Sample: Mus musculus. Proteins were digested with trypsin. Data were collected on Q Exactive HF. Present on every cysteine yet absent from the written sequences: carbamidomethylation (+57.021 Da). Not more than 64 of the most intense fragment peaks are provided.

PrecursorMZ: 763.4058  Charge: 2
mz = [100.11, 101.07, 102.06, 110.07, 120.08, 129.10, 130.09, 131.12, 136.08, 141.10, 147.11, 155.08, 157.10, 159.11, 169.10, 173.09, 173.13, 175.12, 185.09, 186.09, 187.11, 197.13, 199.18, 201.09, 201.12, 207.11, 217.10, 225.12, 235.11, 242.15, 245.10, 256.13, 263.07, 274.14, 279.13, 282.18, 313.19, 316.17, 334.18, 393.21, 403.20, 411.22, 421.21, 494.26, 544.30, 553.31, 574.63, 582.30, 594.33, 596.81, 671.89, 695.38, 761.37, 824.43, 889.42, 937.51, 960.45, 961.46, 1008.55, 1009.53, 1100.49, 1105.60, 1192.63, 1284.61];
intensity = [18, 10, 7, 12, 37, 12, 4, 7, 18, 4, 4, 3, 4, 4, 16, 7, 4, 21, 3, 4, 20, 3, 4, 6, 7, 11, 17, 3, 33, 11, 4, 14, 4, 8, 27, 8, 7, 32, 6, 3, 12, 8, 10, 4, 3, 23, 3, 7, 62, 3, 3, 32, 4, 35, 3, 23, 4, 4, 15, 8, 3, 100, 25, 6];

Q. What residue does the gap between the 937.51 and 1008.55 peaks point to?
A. The peaks are 71.04 apart, matching alanine (A) with residue mass 71.04.

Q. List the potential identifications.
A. FSVSPALETPGPPAR
Probability correct: 99%

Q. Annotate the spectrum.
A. {"y1": 175.12, "y6": 594.33, "y7": 695.38, "y8": 824.43, "y9": 937.51, "y10": 1008.55, "y11": 1105.60, "y11++": 553.31, "y12": 1192.63, "b2": 235.11, "b3": 334.18, "b4": 421.21, "y11-H2O++": 544.30, "b2-H2O": 217.10, "b3-H2O": 316.17, "b4-H2O": 403.20, "a2": 207.11, "a4": 393.21, "int(PA-CO)": 141.10, "int(PG)": 155.08, "int(SP-CO)": 157.10, "int(SV-CO)": 159.11, "int(PA)": 169.10, "int(SP)": 185.09, "int(SV)": 187.11, "int(SPA)": 256.13, "int(SVS)": 274.14, "int(PAL)": 282.18, "int(PALE)": 411.22, "Imm-E": 102.06, "Imm-F": 120.08}

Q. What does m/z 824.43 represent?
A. The annotation at m/z 824.43 is y8, which stands for the last 8 residues (ETPGPPAR), charge 1+.